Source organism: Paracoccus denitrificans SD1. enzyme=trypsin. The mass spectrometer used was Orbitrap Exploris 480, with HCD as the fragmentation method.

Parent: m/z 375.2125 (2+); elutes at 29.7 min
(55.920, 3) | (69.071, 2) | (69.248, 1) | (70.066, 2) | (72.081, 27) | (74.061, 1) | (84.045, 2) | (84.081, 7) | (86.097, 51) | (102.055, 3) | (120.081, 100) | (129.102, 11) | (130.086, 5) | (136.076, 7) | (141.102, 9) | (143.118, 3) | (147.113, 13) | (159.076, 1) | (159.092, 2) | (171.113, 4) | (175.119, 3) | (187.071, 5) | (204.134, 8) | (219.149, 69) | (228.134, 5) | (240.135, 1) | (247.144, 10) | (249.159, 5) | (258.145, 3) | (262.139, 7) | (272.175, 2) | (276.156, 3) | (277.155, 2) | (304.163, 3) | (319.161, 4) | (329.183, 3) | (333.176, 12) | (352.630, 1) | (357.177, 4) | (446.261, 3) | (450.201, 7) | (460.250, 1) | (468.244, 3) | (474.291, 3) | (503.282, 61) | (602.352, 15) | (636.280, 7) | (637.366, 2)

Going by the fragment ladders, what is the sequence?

The precursor ion (m/z 375.2125, charge 2+) has a neutral mass of 748.410 Da.

Beginning at water plus a proton (19.018), read the y ions from the C-terminus:
y1 147.113: +128.095 = K
y2 276.156: +129.043 = E
y3 333.176: +57.020 = G
y4 446.261: +113.085 = L/I
y5 503.282: +57.021 = G
y6 602.352: +99.070 = V
Delta mass, final y ion to intact peptide (MH+): 147.07 = F

b ladder, starting at 1.007 for a proton, read from the N-terminus:
b2 247.144: +246.137 = a gap that could be F + V
b3 304.163: +57.019 = G

Peptide: FVGLGEK | calculated mass: 748.412 Da. The steps do not tell L from I, so the letters chosen there are not shown by the ladders.

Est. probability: 0.99
Assigned peaks:
- 72.081: immonium V
- 84.045: immonium E-H2O
- 84.081: immonium K-NH3
- 86.097: immonium L/I
- 102.055: immonium E
- 120.081: immonium F
- 129.102: y1-H2O+
- 130.086: y1-NH3+
- 143.118: int. GL-CO
- 147.113: y1+
- 159.076: int. GE-CO
- 171.113: int. GL
- 187.071: int. GE
- 219.149: a2+
- 228.134: int. GLG
- 247.144: b2+
- 258.145: y2-H2O+
- 276.156: y2+
- 304.163: b3+
- 333.176: y3+
- 357.177: int. GLGE
- 446.261: y4+
- 503.282: y5+
- 602.352: y6+